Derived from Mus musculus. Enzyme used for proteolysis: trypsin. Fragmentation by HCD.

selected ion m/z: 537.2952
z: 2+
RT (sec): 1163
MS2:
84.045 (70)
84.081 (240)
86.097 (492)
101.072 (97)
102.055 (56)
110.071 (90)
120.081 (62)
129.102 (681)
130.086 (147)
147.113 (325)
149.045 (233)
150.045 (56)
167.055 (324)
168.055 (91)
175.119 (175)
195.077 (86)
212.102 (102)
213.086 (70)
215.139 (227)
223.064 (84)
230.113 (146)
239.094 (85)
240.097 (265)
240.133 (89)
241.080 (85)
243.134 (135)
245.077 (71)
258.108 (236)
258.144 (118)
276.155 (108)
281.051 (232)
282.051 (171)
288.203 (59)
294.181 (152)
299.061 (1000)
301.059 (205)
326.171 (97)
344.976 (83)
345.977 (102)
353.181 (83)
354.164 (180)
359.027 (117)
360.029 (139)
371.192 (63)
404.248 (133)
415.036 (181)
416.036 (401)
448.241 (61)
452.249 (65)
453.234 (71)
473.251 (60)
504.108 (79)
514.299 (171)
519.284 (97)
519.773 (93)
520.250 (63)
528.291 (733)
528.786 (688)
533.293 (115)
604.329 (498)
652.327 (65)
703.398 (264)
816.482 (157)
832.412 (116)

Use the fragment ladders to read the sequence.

The uncharged mass of the precursor at m/z 537.2952 (2+) is 1072.576 Da.

y series, C-terminal residue first, counted from water plus a proton (19.018):
y1 147.113: +128.095 = K
y2 276.155: +129.042 = E
y3 404.248: +128.093 = K
y4 533.293: +129.045 = E
y5 604.329: +71.036 = A
y6 703.398: +99.069 = V
y7 816.482: +113.084 = L/I
Gap between the last y ion and the whole peptide (MH+): 257.10 = possibly A + W, or C(+57.02) + P, or E + Q

b ladder as read from the N-terminus, with a proton (1.007) as the base:
b2 258.108: +257.101 = possibly A + W, or C(+57.02) + P, or E + Q
b3 371.192: +113.084 = L/I

From these steps alone: <gap 257.101>LVAEKEK. I and L are not distinguished.

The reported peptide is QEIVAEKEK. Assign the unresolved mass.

257.101 Da is QE, whose residues add up to 257.101.
Total: 1072.576 Da calculated, 1072.576 Da from the precursor.

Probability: 99%
Matched peaks: imm(E-H2O) (84.045), imm(K-NH3) (84.081), imm(L/I) (86.097), a1 (101.072), imm(E) (102.055), y1-H2O (129.102), y1-NH3 (130.086), y1 (147.113), internal EI-CO (215.139), a2 (230.113), b2-H2O (240.097), b2-NH3 (241.080), internal EI (243.134), b2 (258.108), y2-H2O (258.144), y2 (276.155), b3-H2O (353.181), b3-NH3 (354.164), b3 (371.192), y3 (404.248), b4-H2O (452.249), b4-NH3 (453.234), p-H2O^2 (528.291), p-NH3^2 (528.786), y4 (533.293), y5 (604.329), b6-H2O (652.327), y6 (703.398), y7 (816.482)